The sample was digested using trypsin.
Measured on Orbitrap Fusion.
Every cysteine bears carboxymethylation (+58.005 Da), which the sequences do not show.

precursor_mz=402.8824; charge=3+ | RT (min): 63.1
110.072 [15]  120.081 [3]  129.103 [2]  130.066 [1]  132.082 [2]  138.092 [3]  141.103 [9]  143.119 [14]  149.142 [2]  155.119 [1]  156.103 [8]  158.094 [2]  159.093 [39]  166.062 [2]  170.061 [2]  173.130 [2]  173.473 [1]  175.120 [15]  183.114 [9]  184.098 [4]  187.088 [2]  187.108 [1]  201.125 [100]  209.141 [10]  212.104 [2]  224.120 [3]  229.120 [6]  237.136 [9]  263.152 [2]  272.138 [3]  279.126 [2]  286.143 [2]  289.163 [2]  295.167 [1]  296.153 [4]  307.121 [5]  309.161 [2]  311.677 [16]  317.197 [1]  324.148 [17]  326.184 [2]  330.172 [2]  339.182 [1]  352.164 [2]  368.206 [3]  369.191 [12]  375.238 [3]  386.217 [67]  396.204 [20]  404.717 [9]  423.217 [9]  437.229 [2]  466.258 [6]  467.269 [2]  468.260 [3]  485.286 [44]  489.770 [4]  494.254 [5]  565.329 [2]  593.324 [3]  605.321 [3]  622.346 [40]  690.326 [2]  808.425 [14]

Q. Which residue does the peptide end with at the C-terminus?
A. Residue: arginine (R).

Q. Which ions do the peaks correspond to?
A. 175.120 is y1; 289.163 is y2; 386.217 is y3; 485.286 is y4; 622.346 is y5; 311.677 is y5^2; 808.425 is y6; 404.717 is y6^2; 489.770 is y8^2; 229.120 is b2; 286.143 is b3; 158.094 is y1-NH3; 272.138 is y2-NH3; 368.206 is y3-H2O; 369.191 is y3-NH3; 468.260 is y4-NH3; 605.321 is y5-NH3; 396.204 is y6-NH3^2; 201.125 is a2; 209.141 is internal-HV-CO; 212.104 is internal-PN; 237.136 is internal-HV; 296.153 is internal-WH-CO; 324.148 is internal-WH; 423.217 is internal-WHV; 437.229 is internal-IWH; 494.254 is internal-GIWH; 110.072 is Imm-H; 159.093 is Imm-W

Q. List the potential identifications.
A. {"DLGIWHVPNR": "secure, 99%"}

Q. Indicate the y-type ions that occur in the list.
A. y1, y2, y3, y4, y5, y6 and y8.

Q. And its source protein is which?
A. Fibrinogen C-terminal domain-containing protein (A0A8D1TKU1), residues 222 to 231; the same sequence is also encoded elsewhere (other genes: 10).

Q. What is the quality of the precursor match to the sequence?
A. Error -4.3 ppm vs. calculated m/z 402.8841.

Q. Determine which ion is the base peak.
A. mz=201.125; ion=a2; description=the first 2 residues (DL), charge 1+, minus CO